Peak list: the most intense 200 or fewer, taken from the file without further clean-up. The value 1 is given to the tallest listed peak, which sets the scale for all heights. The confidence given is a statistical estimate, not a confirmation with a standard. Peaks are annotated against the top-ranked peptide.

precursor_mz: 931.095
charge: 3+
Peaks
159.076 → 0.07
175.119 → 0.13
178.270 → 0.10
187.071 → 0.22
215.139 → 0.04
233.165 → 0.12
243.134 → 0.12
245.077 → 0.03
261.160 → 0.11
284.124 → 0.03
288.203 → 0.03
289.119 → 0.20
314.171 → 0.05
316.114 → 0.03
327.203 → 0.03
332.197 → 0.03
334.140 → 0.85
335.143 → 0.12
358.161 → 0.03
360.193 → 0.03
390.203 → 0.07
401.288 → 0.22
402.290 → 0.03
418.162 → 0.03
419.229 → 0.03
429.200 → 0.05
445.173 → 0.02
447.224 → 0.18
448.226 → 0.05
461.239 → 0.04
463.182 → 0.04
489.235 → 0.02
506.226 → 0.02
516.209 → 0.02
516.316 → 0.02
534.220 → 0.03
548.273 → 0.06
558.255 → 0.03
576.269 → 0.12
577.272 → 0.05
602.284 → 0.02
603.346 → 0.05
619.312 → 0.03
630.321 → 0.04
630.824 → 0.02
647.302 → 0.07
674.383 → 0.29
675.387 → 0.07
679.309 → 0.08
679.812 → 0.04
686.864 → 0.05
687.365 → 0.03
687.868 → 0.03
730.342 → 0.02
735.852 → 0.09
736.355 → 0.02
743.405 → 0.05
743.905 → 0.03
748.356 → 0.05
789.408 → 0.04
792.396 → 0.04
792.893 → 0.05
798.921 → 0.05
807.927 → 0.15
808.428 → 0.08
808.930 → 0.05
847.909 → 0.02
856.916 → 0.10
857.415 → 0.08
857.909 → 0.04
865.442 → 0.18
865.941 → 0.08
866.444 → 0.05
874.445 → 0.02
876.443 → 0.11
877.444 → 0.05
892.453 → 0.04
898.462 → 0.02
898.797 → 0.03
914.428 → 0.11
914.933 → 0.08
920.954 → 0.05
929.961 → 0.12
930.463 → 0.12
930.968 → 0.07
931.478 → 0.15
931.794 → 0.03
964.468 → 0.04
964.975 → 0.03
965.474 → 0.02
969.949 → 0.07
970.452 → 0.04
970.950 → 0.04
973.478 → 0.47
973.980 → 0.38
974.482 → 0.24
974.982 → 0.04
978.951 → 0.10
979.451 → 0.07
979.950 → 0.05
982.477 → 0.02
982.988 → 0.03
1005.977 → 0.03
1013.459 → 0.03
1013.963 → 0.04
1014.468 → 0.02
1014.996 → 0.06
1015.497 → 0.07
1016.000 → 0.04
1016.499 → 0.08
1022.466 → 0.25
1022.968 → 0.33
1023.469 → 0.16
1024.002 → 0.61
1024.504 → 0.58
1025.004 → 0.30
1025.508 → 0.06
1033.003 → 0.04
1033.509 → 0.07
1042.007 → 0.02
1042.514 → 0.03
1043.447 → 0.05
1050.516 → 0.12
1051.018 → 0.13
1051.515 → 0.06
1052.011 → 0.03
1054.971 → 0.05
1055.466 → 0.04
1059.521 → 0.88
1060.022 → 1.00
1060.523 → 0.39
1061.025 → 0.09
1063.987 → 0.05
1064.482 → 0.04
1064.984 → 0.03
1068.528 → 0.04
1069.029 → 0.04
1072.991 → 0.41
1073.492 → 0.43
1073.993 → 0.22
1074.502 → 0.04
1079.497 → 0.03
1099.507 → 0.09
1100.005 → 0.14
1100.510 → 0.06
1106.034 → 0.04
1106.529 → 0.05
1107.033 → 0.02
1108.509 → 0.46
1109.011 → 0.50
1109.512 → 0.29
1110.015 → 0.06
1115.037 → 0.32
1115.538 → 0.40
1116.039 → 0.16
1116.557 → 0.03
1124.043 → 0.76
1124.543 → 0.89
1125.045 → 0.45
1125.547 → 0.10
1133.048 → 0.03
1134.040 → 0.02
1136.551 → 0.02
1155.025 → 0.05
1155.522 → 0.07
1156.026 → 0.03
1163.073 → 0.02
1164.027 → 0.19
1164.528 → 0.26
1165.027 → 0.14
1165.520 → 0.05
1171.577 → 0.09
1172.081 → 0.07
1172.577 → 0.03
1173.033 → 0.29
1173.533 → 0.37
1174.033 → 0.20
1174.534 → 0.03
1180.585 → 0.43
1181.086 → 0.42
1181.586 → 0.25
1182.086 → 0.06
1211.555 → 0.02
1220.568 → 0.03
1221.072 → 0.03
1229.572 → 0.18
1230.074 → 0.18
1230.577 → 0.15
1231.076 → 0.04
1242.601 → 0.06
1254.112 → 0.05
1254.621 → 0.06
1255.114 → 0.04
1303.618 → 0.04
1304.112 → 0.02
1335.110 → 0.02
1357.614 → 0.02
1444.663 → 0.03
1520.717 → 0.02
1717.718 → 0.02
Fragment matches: 159.076 a2 | 175.119 y1 | 187.071 b2 | 215.139 LE-CO internal | 233.165 FL-CO internal | 243.134 LE internal | 245.077 ED internal | 261.160 FL internal | 288.203 y2 | 314.171 LEA internal | 332.197 AFL internal | 334.140 b3 | 335.143 b3 13C | 358.161 DEI internal | 390.203 FLE internal | 401.288 y3 | 402.290 y3 13C | 419.229 a4 | 447.224 b4 | 448.226 b4 13C | 461.239 AFLE internal | 516.316 y4 | 548.273 a5 | 558.255 b5-H2O | 576.269 b5 | 577.272 b5 13C | 603.346 y5 | 619.312 a6 | 630.321 y12-H3PO4 2+ | 630.824 y12-H3PO4 2+ 13C | 647.302 b6 | 674.383 y6 | 675.387 y6 13C | 679.309 y12 2+ | 679.812 y12 2+ 13C | 686.864 y13-H3PO4 2+ | 687.365 y13-H3PO4 2+ 13C | 687.868 y13-H3PO4 2+ 13C2 | 730.342 b7-H2O | 735.852 y13 2+ | 736.355 y13 2+ 13C | 743.405 y14-H3PO4 2+ | 743.905 y14-H3PO4 2+ 13C | 748.356 b7 | 789.408 y7 | 792.396 y14 2+ | 792.893 y14 2+ 13C | 807.927 y15-H3PO4 2+ | 808.428 y15-H3PO4 2+ 13C | 808.930 y15-H3PO4 2+ 13C2 | 847.909 y15-H2O 2+ | 856.916 y15 2+ | 857.415 y15 2+ 13C | 857.909 y15 2+ 13C2 | 865.442 y16-H3PO4 2+ | 865.941 y16-H3PO4 2+ 13C | 866.444 y16-H3PO4 2+ 13C2 | 876.443 y8 | 877.444 y8 13C | 914.428 y16 2+ | 914.933 y16 2+ 13C | 969.949 y17-H2O 2+ | 970.452 y17-H2O 2+ 13C | 970.950 y17-H2O 2+ 13C2 | 973.478 y18-H3PO4 2+ | 973.980 y18-H3PO4 2+ 13C | 974.482 y18-H3PO4 2+ 13C2 | 974.982 y18-H3PO4 2+ 13C3 | 978.951 y17 2+ | 979.451 y17 2+ 13C | 979.950 y17 2+ 13C2 | 1013.459 y18-H2O 2+ | 1013.963 y18-H2O 2+ 13C | 1014.468 y18-H2O 2+ 13C2 | 1016.499 y10-H3PO4 | 1022.466 y18 2+ | 1022.968 y18 2+ 13C | 1023.469 y18 2+ 13C2 | 1024.002 y19-H3PO4 2+ | 1024.504 y19-H3PO4 2+ 13C | 1025.004 y19-H3PO4 2+ 13C2 | 1025.508 y19-H3PO4 2+ 13C3 | 1043.447 y9 | 1059.521 y20-H3PO4 2+ | 1060.022 y20-H3PO4 2+ 13C | 1060.523 y20-H3PO4 2+ 13C2 | 1061.025 y20-H3PO4 2+ 13C3 | 1063.987 y19-H2O 2+ | 1064.482 y19-H2O 2+ 13C | 1064.984 y19-H2O 2+ 13C2 | 1072.991 y19 2+ | 1073.492 y19 2+ 13C | 1073.993 y19 2+ 13C2 | 1074.502 y19 2+ 13C3 | 1099.507 y20-H2O 2+ | 1100.005 y20-NH3 2+ | 1100.510 y20-NH3 2+ 13C | 1108.509 y20 2+ | 1109.011 y20 2+ 13C | 1109.512 y20 2+ 13C2 | 1110.015 y20 2+ 13C3 | 1124.043 y21-H3PO4 2+ | 1124.543 y21-H3PO4 2+ 13C | 1125.045 y21-H3PO4 2+ 13C2 | 1125.547 y21-H3PO4 2+ 13C3 | 1164.027 y21-H2O 2+ | 1164.528 y21-H2O 2+ 13C | 1165.027 y21-H2O 2+ 13C2 | 1165.520 y21-H2O 2+ 13C3 | 1173.033 y21 2+ | 1173.533 y21 2+ 13C | 1174.033 y21 2+ 13C2 | 1174.534 y21 2+ 13C3 | 1180.585 y22-H3PO4 2+ | 1181.086 y22-H3PO4 2+ 13C | 1181.586 y22-H3PO4 2+ 13C2 | 1182.086 y22-H3PO4 2+ 13C3 | 1220.568 y22-H2O 2+ | 1221.072 y22-H2O 2+ 13C | 1229.572 y22 2+ | 1230.074 y22 2+ 13C | 1230.577 y22 2+ 13C2 | 1231.076 y22 2+ 13C3 | 1254.112 y23-H3PO4 2+ | 1254.621 y23-H3PO4 2+ 13C | 1255.114 y23-H3PO4 2+ 13C2 | 1357.614 y12
Candidate: DAFLEATSEDEIISRAS[Phospho]SDASDLLR - 0.90
Mods: phosphorylation on S17
Formula: C113H184N31O49P
Theoretical neutral mass: 2790.2597 Da
Backbone bonds with an ion: 21 of 24
Stretches of unproven order: D1-A2, S14-A16

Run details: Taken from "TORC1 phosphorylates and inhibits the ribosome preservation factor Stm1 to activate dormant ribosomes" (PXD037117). Species listed for the study: Saccharomyces cerevisiae and Homo sapiens. Recorded for this sample: extract: phosphopeptides (Fe(III)-IMAC enrichment). Instrument used: Orbitrap Fusion Lumos.